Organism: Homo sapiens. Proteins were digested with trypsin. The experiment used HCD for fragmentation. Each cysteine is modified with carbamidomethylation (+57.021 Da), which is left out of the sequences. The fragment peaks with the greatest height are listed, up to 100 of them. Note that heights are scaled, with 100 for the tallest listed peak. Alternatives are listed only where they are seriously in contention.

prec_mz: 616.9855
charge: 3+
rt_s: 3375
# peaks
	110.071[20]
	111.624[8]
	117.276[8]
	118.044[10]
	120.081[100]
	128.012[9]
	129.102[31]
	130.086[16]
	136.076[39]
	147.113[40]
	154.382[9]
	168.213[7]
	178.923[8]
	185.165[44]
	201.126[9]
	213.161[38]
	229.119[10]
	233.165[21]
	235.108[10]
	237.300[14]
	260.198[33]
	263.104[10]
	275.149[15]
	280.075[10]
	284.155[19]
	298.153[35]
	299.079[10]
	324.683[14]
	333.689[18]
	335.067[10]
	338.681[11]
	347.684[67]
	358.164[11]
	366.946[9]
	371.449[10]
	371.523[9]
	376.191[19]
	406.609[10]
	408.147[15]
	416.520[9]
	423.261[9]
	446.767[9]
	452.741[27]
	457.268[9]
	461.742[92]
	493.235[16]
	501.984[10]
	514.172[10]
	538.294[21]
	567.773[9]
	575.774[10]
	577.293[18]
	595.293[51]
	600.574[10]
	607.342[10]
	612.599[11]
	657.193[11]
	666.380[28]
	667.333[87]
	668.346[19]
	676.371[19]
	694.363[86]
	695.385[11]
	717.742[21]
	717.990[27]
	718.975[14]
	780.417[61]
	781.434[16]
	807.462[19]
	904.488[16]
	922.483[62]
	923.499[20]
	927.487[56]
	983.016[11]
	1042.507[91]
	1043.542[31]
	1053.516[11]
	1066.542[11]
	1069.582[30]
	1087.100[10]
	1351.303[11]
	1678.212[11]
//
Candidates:
1) EHRTAVLDFIEDYLK (prob. 99%)
Formula: C84H129N21O26
Precursor mass error: -3.8 ppm
Share of listed intensity explained: 64%
Bond coverage: 10 of 14
Protein: Syntaxin-18 (STX18, Q9P2W9)
Residues the ladder does not order: E1-A5
Fragment ions: 110.071 (immonium H) | 120.081 (immonium F) | 129.102 (y_1-H2O) | 130.086 (y_1-NH3) | 136.076 (immonium Y) | 147.113 (y_1) | 185.165 (internal VL-CO) | 201.126 (internal LD-CO) | 213.161 (internal VL) | 229.119 (internal LD) | 235.108 (internal DF-CO) | 260.198 (y_2) | 263.104 (internal DF) | 298.153 (b_5 2+) | 338.681 (b_6-H2O 2+) | 347.684 (b_6 2+) | 358.164 (internal IED) | 376.191 (internal LDF) | 423.261 (y_3) | 452.741 (b_8-H2O 2+) | 461.742 (b_8 2+) | 538.294 (y_4) | 577.293 (b_5-H2O) | 595.293 (b_5) | 667.333 (y_5) | 694.363 (b_6) | 780.417 (y_6) | 807.462 (b_7) | 922.483 (b_8) | 927.487 (y_7) | 1042.507 (y_8)